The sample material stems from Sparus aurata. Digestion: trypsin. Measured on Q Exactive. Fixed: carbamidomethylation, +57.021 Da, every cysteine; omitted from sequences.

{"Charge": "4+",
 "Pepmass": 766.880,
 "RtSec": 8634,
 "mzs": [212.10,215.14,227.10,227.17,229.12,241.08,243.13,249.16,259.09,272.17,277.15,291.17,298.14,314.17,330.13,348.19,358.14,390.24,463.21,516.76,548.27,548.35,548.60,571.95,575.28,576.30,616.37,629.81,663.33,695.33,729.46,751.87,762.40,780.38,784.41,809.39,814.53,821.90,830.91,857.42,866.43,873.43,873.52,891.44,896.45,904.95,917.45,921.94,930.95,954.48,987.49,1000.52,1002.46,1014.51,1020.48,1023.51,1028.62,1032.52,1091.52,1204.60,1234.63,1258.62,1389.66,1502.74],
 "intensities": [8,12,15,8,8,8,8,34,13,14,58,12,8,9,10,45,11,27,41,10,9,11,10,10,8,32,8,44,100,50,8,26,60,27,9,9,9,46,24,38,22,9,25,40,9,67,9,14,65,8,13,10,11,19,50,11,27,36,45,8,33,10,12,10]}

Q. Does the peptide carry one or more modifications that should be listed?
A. No, there is none to report.

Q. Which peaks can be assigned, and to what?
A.
291.17  y3
348.19  y4
463.21  y5
576.30  y6
663.33  y7
762.40  y8
891.44  y9
1020.48  y10
1091.52  y11
1204.60  y12
784.41  b7
1032.52  b9
516.76  b9^2
1258.62  b11
629.81  b11^2
1389.66  b12
695.33  b12^2
1502.74  b13
751.87  b13^2
780.38  b14^2
830.91  b15^2
866.43  b16^2
930.95  b17^2
987.49  b18^2
873.43  y9-H2O
1002.46  y10-H2O
1014.51  b9-H2O
821.90  b15-H2O^2
857.42  b16-H2O^2
921.94  b17-H2O^2
215.14  internal EL-CO
227.10  internal PE
229.12  internal ID
241.08  internal EE-H2O
243.13  internal EL
259.09  internal EE
314.17  internal AEL
330.13  internal AEE
358.14  internal PEM

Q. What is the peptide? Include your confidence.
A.
  PIAHIDHFTPEMLGTAELAEEVSLDGSGK, probability 99%

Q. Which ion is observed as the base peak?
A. The signal at m/z 663.33 corresponds to y7, namely the last 7 residues (SLDGSGK), charge 1+.

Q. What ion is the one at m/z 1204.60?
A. m/z 1204.60 is labelled y12, which refers to the last 12 residues (LAEEVSLDGSGK), charge 1+.

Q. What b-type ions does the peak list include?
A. b7, b9, b11, b12, b13, b14, b15, b16, b17 and b18.

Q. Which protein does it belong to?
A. T-complex protein 1 subunit delta (CCT4, A0A671TEU4), residues 346 to 374.